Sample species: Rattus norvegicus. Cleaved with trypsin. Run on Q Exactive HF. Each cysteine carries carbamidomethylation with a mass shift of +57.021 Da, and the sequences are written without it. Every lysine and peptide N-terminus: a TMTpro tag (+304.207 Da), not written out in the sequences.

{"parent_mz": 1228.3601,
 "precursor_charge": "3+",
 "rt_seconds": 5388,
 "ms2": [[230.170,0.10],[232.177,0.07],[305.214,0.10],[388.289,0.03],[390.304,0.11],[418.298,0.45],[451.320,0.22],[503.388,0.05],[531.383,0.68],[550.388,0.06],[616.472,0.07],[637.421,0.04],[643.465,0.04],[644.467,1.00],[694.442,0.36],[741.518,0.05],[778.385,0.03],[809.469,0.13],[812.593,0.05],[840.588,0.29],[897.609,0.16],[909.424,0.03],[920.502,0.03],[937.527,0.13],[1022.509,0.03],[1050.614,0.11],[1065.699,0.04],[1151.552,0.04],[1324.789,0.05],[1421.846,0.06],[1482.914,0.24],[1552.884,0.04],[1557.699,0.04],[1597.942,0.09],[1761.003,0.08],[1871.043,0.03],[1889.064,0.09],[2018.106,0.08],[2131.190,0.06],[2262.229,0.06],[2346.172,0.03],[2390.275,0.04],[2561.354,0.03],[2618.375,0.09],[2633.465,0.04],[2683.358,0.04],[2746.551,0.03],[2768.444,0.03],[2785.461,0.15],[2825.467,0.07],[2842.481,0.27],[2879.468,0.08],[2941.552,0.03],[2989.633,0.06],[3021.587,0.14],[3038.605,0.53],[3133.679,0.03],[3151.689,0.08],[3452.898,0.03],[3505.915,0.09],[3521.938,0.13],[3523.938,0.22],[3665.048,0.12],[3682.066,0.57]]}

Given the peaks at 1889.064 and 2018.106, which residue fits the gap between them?
The residue mass of glutamate (E) is 129.043, which matches the gap of 129.042.

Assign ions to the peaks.
451.32 (y1), 550.39 (y2), 637.42 (y3), 694.44 (y4), 809.47 (y5), 937.53 (y6), 1050.61 (y7), 1482.91 (y8), 1597.94 (y9), 1761.00 (y10), 1889.06 (y11), 2018.11 (y12), 2131.19 (y13), 2262.23 (y14), 2390.28 (y15), 2561.35 (y17), 2618.38 (y18), 418.30 (b1), 531.38 (b2), 644.47 (b3), 741.52 (b4), 840.59 (b5), 897.61 (b6), 1065.70 (b8), 1421.85 (b12), 1552.88 (b13), 2633.47 (b19), 2746.55 (b20), 2989.63 (b22), 3133.68 (b24), 920.50 (y6-NH3), 1871.04 (y11-H2O), 2768.44 (y20-H2O), 2825.47 (y21-H2O), 3021.59 (y23-H2O), 390.30 (a1), 503.39 (a2), 616.47 (a3), 812.59 (a5), 305.21 (intact tag)

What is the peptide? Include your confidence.
LILPVGPAGGNQMLEQYDKLQDGSVK
Estimated confidence: secure, 99%

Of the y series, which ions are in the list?
y1, y2, y3, y4, y5, y6, y7, y8, y9, y10, y11, y12, y13, y14, y15, y17 and y18.

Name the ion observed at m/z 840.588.
m/z 840.588 is assigned as b5, that is, the first 5 residues (LILPV), charge 1+.

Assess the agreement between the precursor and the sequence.
Theoretical m/z = 1228.3601, thus error = 0.0 ppm.

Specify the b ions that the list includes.
b1, b2, b3, b4, b5, b6, b8, b12, b13, b19, b20, b22 and b24.